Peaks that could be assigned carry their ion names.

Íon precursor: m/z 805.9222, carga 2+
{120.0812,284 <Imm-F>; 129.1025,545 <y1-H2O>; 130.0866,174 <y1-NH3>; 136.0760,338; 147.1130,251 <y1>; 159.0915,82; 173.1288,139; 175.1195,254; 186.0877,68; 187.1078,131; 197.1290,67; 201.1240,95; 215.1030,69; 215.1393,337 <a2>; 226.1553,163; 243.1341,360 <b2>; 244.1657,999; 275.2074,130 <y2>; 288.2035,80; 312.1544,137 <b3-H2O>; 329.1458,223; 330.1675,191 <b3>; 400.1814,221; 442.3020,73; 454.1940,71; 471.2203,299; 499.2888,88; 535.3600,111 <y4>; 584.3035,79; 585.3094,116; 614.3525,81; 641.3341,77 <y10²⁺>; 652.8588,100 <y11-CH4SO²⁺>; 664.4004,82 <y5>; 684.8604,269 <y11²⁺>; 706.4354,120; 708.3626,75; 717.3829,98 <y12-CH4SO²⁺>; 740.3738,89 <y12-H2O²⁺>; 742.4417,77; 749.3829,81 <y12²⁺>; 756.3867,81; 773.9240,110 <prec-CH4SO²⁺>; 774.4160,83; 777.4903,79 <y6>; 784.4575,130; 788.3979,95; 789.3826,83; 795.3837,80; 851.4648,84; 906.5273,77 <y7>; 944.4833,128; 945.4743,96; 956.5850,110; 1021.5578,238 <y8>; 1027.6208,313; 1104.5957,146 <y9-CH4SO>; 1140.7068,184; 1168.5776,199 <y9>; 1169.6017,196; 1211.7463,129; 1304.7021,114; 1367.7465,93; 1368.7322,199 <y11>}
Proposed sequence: IESLM[Oxidation]DEIEFLKK
Match confidence: secure
Next best: none in contention
Modifications: oxidation on M5 | Formula: C72H119N15O24S | Error: +1.6 ppm | Bonds covered: 11 of 12 | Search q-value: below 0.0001 | Order not fixed by the main ion series: F10-L11

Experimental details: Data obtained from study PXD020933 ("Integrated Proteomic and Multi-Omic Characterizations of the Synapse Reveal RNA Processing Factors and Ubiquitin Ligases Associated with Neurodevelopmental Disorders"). Species in the dataset: Homo sapiens and Mus musculus. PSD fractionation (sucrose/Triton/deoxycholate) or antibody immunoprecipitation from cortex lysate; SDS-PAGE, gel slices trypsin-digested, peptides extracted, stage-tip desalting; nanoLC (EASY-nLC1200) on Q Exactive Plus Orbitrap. The sample: strain: hiPSC-derived induced neurons; material: induced neurons; time: 3 weeks; extract: postsynaptic density fraction. Protein digestion was performed with trypsin. Note that fragmentation was by HCD.